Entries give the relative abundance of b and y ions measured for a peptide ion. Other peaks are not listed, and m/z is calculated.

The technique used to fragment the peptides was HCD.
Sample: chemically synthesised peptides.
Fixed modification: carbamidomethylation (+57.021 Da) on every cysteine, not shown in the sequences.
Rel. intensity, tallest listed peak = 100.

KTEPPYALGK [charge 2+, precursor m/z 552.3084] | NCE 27
147.113, 7 "y1"
204.134, 22 "y2"
230.150, 11 "b2"
317.218, 9 "y3"
324.689, 1 "y6 2+"
358.684, 1 "b6 2+"
359.193, 23 "b3"
373.216, 8 "y7 2+"
388.255, 6 "y4"
394.203, 1 "b7 2+"
450.745, 1 "b8 2+"
456.245, 1 "b4"
479.256, 1 "b9 2+"
488.261, 1 "y9 2+"
551.319, 1 "y5"
648.372, 10 "y6"
716.361, 4 "b6"
745.424, 100 "y7"
787.398, 11 "b7"
874.467, 33 "y8"
900.483, 15 "b8"
957.504, 13 "b9"
975.515, 62 "y9"

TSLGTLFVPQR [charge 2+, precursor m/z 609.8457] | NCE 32
175.119, 16 "y1"
189.087, 27 "b2"
302.171, 3 "b3"
303.178, 2 "y2"
323.687, 1 "y5 2+"
359.193, 6 "b4"
380.229, 1 "y6 2+"
400.230, 94 "y3"
430.753, 1 "y7 2+"
460.240, 3 "b5"
499.299, 43 "y4"
515.806, 1 "y9 2+"
573.324, 2 "b6"
646.367, 100 "y5"
720.393, 1 "b7"
759.451, 45 "y6"
819.461, 1 "b8"
860.499, 25 "y7"
917.520, 76 "y8"
1030.604, 16 "y9"
1117.636, 1 "y10"

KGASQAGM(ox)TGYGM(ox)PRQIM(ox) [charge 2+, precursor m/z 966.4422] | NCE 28
166.053, 6 "y1"
257.161, 12 "b3"
344.193, 11 "b4"
472.251, 24 "b5"
543.289, 50 "b6"
600.310, 17 "b7"
660.350, 70 "y5"
747.345, 16 "b8"
763.348, 12 "b15 2+"
807.385, 12 "y6"
827.377, 12 "b16 2+"
848.393, 18 "b9"
864.407, 36 "y7"
883.919, 100 "b17 2+"
1027.470, 10 "y8"
1068.478, 14 "b11"
1084.491, 28 "y9"
1185.539, 18 "y10"
1272.535, 17 "b13"
1332.574, 9 "y11"
1389.596, 13 "y12"

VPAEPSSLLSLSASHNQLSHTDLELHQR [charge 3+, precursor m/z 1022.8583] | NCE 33
175.119, 18 "y1"
197.128, 34 "b2"
268.166, 41 "b3"
303.178, 14 "y2"
397.208, 77 "b4"
440.236, 20 "y3"
494.261, 3 "b5"
553.320, 23 "y4"
574.794, 3 "y9 2+"
581.293, 3 "b6"
618.310, 4 "y10 2+"
682.363, 16 "y5"
781.409, 4 "b8"
795.447, 48 "y6"
795.903, 9 "y13 2+"
795.910, 9 "b16 2+"
859.939, 2 "b17 2+"
864.432, 13 "y14 2+"
907.948, 13 "y15 2+"
910.474, 14 "y7"
943.467, 11 "y16 2+"
986.983, 29 "y17 2+"
1011.522, 21 "y8"
1043.525, 16 "y18 2+"
1087.041, 40 "y19 2+"
1143.583, 29 "y20 2+"
1148.581, 18 "y9"
1200.125, 9 "y21 2+"
1235.613, 33 "y10"
1243.641, 9 "y22 2+"
1287.157, 11 "y23 2+"
1335.683, 100 "y24 2+"
1348.697, 14 "y11"
1435.723, 21 "y26 2+"
1476.755, 6 "y12"
1476.769, 6 "b15"
1484.250, 3 "y27 2+"
1590.798, 11 "y13"
1590.812, 11 "b16"
1727.857, 3 "y14"
1814.889, 4 "y15"

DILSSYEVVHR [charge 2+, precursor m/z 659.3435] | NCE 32
175.119, 15 "y1"
229.118, 72 "b2"
312.178, 12 "y2"
342.202, 17 "b3"
401.714, 3 "y6 2+"
411.246, 13 "y3"
429.234, 4 "b4"
445.230, 6 "y7 2+"
488.746, 13 "y8 2+"
510.315, 18 "y4"
516.266, 1 "b5"
545.288, 15 "y9 2+"
601.830, 1 "y10 2+"
639.357, 23 "y5"
679.330, 1 "b6"
802.421, 27 "y6"
808.372, 1 "b7"
889.453, 46 "y7"
976.485, 100 "y8"
1089.569, 39 "y9"
1143.568, 1 "b10"

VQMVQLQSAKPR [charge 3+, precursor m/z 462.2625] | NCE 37
175.119, 30 "y1"
228.134, 84 "b2"
272.172, 52 "y2"
279.672, 6 "y5 2+"
343.701, 5 "y6 2+"
359.175, 39 "b3"
400.267, 16 "y3"
458.243, 4 "b4"
464.272, 7 "y8 2+"
471.304, 26 "y4"
513.806, 5 "y9 2+"
558.336, 100 "y5"
579.327, 5 "y10 2+"
686.394, 91 "y6"
799.478, 89 "y7"
927.537, 59 "y8"
1026.605, 17 "y9"